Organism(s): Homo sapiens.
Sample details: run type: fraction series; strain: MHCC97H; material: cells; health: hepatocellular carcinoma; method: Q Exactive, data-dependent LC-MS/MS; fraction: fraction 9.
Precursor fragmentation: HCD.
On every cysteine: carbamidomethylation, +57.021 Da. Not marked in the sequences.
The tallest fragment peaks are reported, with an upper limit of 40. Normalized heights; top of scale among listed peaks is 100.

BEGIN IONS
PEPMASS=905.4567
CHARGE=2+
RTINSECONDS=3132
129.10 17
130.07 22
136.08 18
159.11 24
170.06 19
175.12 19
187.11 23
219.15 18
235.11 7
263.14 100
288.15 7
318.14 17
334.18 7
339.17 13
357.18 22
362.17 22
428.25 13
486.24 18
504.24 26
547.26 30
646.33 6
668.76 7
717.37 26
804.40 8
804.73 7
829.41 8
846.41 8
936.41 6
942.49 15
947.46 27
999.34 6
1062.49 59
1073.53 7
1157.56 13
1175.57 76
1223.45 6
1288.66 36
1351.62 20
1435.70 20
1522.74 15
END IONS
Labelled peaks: 175.12 is y1 +R, 547.26 is y4 +AWD, 646.33 is y5 +V, 717.37 is y6 +A, 846.41 is y7 +E, 947.46 is y8 +T, 1062.49 is y9 +D, 1175.57 is y10 +L, 1288.66 is y11 +I, 187.11 is b2 +SV, 288.15 is b3 +T, 1157.56 is y10-H2O, 357.18 is b4-H2O, 504.24 is b5-H2O, 159.11 is a2, 235.11 is int(SF)
Top candidate: SVTSFILDTEAVAWDR - 99%
PTMs: none
Monoisotopic mass: 1808.8945 Da
Backbone bonds with an ion: 11 of 15
Protein match: DNA ligase 1 (LIG1, P18858)
Residues: 612-627
Observed mass: 1808.899 Da